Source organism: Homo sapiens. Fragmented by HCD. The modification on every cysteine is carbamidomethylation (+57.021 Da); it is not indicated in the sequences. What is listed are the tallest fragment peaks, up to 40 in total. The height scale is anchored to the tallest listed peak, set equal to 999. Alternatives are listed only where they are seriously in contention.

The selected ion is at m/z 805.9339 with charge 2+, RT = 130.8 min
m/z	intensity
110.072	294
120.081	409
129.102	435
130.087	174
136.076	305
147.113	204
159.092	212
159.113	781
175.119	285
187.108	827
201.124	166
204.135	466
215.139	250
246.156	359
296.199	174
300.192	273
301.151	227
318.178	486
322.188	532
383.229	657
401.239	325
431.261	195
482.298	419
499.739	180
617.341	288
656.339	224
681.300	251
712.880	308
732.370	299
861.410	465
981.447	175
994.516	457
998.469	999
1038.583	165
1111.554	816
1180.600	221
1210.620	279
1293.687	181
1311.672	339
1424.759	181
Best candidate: SVLTVLHQ(+0.98)DWLNGK 99%
Mods: deamidation on Q8 | Chemical formula: C73H115N19O22 | Theoretical neutral mass: 1609.8464 Da | Error: +4.2 ppm | Intensity explained: 83% | Order taken from the database: S1-V2
Identified fragments: 147.113 y1, 204.135 y2, 318.178 y3, 431.261 y4, 617.341 y5, 732.370 y6, 861.410 y7, 998.469 y8, 499.739 y8²⁺, 1111.554 y9, 1210.620 y10, 1311.672 y11, 656.339 y11²⁺, 1424.759 y12, 712.880 y12²⁺, 187.108 b2, 300.192 b3, 401.239 b4, 994.516 b9, 1180.600 b10, 1293.687 b11, 129.102 y1-H2O, 130.087 y1-NH3, 301.151 y3-NH3, 981.447 y8-NH3, 383.229 b4-H2O, 482.298 b5-H2O, 159.113 a2, 201.124 int(TV), 215.139 int(LT), 110.072 imm. H, 159.092 imm. W